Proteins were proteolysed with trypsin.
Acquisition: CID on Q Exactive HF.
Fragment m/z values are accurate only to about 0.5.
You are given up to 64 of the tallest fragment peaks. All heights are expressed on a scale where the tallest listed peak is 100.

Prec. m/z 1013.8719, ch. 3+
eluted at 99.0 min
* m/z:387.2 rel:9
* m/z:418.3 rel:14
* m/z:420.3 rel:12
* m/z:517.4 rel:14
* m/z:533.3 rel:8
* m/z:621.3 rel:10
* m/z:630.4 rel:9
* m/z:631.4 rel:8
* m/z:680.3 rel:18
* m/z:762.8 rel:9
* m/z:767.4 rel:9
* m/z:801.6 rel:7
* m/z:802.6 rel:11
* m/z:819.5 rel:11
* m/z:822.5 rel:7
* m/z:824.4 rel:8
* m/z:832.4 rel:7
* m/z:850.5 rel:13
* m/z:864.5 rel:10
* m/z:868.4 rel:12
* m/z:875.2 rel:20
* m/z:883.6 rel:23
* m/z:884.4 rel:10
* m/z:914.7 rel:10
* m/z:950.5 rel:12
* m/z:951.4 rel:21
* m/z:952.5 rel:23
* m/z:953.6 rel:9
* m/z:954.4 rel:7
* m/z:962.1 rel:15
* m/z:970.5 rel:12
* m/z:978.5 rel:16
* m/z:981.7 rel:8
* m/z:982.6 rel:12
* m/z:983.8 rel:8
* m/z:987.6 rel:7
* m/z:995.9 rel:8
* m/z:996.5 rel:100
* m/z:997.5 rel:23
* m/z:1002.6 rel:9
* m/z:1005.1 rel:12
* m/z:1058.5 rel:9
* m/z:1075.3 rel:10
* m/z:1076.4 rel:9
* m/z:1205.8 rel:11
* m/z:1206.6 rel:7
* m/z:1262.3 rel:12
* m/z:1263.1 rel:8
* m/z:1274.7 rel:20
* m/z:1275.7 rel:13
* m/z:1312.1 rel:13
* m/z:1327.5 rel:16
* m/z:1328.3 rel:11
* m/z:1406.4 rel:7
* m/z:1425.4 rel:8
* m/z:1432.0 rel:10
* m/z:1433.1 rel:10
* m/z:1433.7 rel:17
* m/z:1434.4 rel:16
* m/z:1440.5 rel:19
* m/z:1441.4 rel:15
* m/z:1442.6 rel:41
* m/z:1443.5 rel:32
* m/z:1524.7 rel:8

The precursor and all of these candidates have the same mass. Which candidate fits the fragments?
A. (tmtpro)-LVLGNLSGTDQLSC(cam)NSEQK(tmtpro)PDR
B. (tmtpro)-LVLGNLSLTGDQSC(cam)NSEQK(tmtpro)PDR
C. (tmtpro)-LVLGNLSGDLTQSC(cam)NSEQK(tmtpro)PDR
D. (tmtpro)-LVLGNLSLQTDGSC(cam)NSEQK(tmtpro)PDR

Selected: A, (tmtpro)-LVLGNLSGTDQLSC(cam)NSEQK(tmtpro)PDR.

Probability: 99%
Fragment matches: y3 387.2; y10 1524.7; y10++ 762.8; y12++ 883.6; y19++ 1205.8; y20++ 1262.3; y21++ 1312.1; b1 418.3; b2 517.4; b3 630.4; b6 914.7; b10 1274.7; b19++ 1327.5; b21++ 1433.7; y4 or y11++ 819.5; b16++ or y14-H2O++ 982.6; b8 or y6-H2O 1058.5; b10 M+1 1275.7